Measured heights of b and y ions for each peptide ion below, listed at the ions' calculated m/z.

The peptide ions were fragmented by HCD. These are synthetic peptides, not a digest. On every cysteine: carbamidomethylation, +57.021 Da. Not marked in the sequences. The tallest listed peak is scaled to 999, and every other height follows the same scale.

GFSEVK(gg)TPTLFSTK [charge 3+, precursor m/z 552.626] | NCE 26
<peaks>
793.445:999 "y7+"
726.391:719 "y12++"
397.226:669 "y7++"
618.353:410 "y10++"
205.097:320 "b2+"
568.819:300 "y9++"
894.493:300 "y8+"
482.261:210 "y4+"
696.393:200 "y6+"
595.345:190 "y5+"
863.426:140 "b7+"
447.750:130 "y8++"
335.193:110 "y3+"
762.378:100 "b6+"
292.129:90 "b3+"
421.172:80 "b4+"
520.240:80 "b5+"
1136.631:70 "y9+"
682.875:50 "y11++"
248.160:40 "y2+"
147.113:30 "y1+"
432.217:30 "b7++"
298.176:20 "y5++"
381.693:20 "b6++"
1061.526:10 "b9+"
</peaks>

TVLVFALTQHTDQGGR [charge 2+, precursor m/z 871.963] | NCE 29
<peaks>
314.207:999 "b3+"
999.460:819 "y9+"
201.123:729 "b2+"
1330.650:719 "y12+"
1183.581:689 "y11+"
770.354:579 "y7+"
1112.544:539 "y10+"
417.220:480 "y4+"
665.829:450 "y12++"
771.905:440 "y14++"
898.413:300 "y8+"
413.276:290 "b4+"
715.363:260 "y13++"
633.295:190 "y6+"
631.381:130 "b6+"
1429.718:130 "y13+"
560.344:70 "b5+"
1326.705:70 "b12+"
289.162:60 "y3+"
592.294:60 "y11++"
821.439:60 "y15++"
175.119:50 "y1+"
532.247:50 "y5+"
556.776:50 "y10++"
</peaks>

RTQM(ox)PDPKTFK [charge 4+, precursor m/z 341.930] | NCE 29
<peaks>
310.692:999 "y5++"
386.215:619 "b3+"
620.377:410 "y5+"
395.229:320 "y3+"
523.324:270 "y4+"
533.250:240 "b4+"
258.156:220 "b2+"
147.113:210 "y1+"
416.732:140 "y7++"
294.181:120 "y2+"
193.611:70 "b3++"
267.129:50 "b4++"
735.404:50 "y6+"
368.205:30 "y6++"
490.250:30 "y8++"
</peaks>

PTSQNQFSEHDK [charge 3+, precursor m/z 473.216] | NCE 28
<peaks>
615.273:999 "y5+"
762.342:749 "y6+"
528.241:340 "y4+"
264.624:320 "y4++"
414.198:320 "b4+"
399.199:230 "y3+"
656.300:220 "b6+"
199.108:160 "b2+"
262.140:160 "y2+"
610.271:160 "y10++"
660.794:160 "y11++"
1004.443:130 "y8+"
147.113:100 "y1+"
381.674:50 "y6++"
890.400:50 "y7+"
286.140:40 "b3+"
566.755:40 "y9++"
636.268:30 "b11++"
</peaks>

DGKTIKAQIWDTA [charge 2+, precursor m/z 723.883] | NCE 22
<peaks>
628.835:999 "b11++"
679.359:749 "b12++"
666.370:375 "y12++"
955.557:312 "b9+"
571.322:250 "b10++"
492.209:187 "y4+"
191.103:125 "y2+"
306.130:125 "y3+"
515.282:125 "b5+"
643.377:125 "b6+"
842.473:125 "b8+"
1141.636:125 "b10+"
1146.615:125 "y10+"
402.198:62 "b4+"
637.859:62 "y11++"
804.389:62 "y7+"
932.484:62 "y8+"
</peaks>

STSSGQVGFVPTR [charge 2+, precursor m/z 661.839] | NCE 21
<peaks>
373.219:999 "y3+"
676.378:809 "y6+"
472.288:300 "y4+"
775.446:300 "y7+"
950.458:280 "b10+"
647.299:260 "b7+"
567.799:240 "y11++"
960.526:130 "y9+"
548.231:110 "b6+"
1134.590:110 "y11+"
851.389:100 "b9+"
189.087:90 "b2+"
619.356:90 "y5+"
1047.558:90 "y10+"
903.505:70 "y8+"
175.119:30 "y1+"
363.151:30 "b4+"
420.173:30 "b5+"
524.283:30 "y10++"
618.323:30 "y12++"
704.321:30 "b8+"
276.119:20 "b3+"
276.167:10 "y2+"
452.256:10 "y8++"
</peaks>

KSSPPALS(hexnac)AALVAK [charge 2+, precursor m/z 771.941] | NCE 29
<peaks>
620.861:999 "y11++"
218.150:599 "y2+"
303.166:360 "b3+"
1240.715:320 "y11+"
147.113:270 "y1+"
317.218:230 "y3+"
216.134:200 "b2+"
1143.662:160 "y10+"
1414.779:150 "y13+"
1327.747:120 "y12+"
681.393:100 "b7+"
430.302:70 "y4+"
1226.663:70 "b11+"
568.309:50 "b6+"
572.377:50 "y6+"
862.488:50 "y7+"
1325.731:50 "b12+"
400.219:40 "b4+"
501.340:40 "y5+"
664.377:40 "y12++"
975.572:40 "y8+"
1396.768:40 "b13+"
663.369:30 "b12++"
1113.579:30 "b10+"
613.835:20 "b11++"
707.893:20 "y13++"
1046.609:20 "y9+"
</peaks>

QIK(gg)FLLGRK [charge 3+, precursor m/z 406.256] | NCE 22
<peaks>
473.319:999 "y4+"
360.235:679 "y3+"
488.309:450 "y7++"
237.163:220 "y4++"
586.404:160 "y5+"
544.851:130 "y8++"
293.705:100 "y5++"
367.240:70 "y6++"
242.150:40 "b2+"
535.827:40 "b8++"
147.113:30 "y1+"
733.472:30 "y6+"
180.621:20 "y3++"
372.724:20 "b5++"
484.288:20 "b3+"
744.440:20 "b5+"
631.356:10 "b4+"
</peaks>

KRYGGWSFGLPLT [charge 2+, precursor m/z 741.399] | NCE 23
<peaks>
330.202:999 "y3+"
681.870:779 "b12++"
1152.595:679 "b10+"
625.327:280 "b11++"
576.801:270 "b10++"
982.489:60 "b8+"
748.389:40 "b6+"
443.286:30 "y4+"
835.421:30 "b7+"
1039.511:30 "b9+"
233.150:20 "y2+"
285.203:20 "b2+"
500.308:20 "y5+"
520.259:20 "b9++"
647.376:20 "y6+"
734.408:20 "y7+"
120.066:10 "y1+"
1197.594:10 "y11+"
</peaks>

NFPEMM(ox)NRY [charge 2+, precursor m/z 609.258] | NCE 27
<peaks>
478.702:999 "y7++"
956.396:689 "y7+"
262.119:110 "b2+"
730.301:100 "y5+"
859.344:80 "y6+"
552.236:60 "y8++"
599.261:30 "y4+"
452.225:20 "y3+"
359.171:10 "b3+"
</peaks>